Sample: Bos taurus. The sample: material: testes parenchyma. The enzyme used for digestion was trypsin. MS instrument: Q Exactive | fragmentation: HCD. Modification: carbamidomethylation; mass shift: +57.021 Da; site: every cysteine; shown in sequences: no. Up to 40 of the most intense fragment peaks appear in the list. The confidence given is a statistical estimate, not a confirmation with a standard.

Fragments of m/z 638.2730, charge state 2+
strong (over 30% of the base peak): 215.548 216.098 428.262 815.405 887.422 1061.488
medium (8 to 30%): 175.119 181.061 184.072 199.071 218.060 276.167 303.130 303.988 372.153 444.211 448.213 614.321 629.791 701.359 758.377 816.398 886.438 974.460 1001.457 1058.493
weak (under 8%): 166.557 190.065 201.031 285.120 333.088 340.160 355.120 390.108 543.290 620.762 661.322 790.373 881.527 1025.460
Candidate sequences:
#1 GCGDAGGSADGPVR: near certain
Elemental formula: C48H78N18O21S | Calculated mass: 1274.5310 Da | Intensity explained: 37% | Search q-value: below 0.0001 | Protein match: p125 (XPC, E1BDJ1) | Organism: Bos taurus | Neutral mass: 1274.531 Da | Order not fixed by the main ion series: G1-C2, G11-V13
Labelled peaks: 175.12 is y1 +R | 428.26 is y4 +GPV | 543.29 is y5 +D | 614.32 is y6 +A | 701.36 is y7 +S | 758.38 is y8 +G | 815.41 is y9 +G | 886.44 is y10 +A | 1001.46 is y11 +D | 1058.49 is y12 +G | 218.06 is b2 +GC | 390.11 is b4 +GD | 190.07 is a2 | 216.10 is GSA internal | 333.09 is CGD internal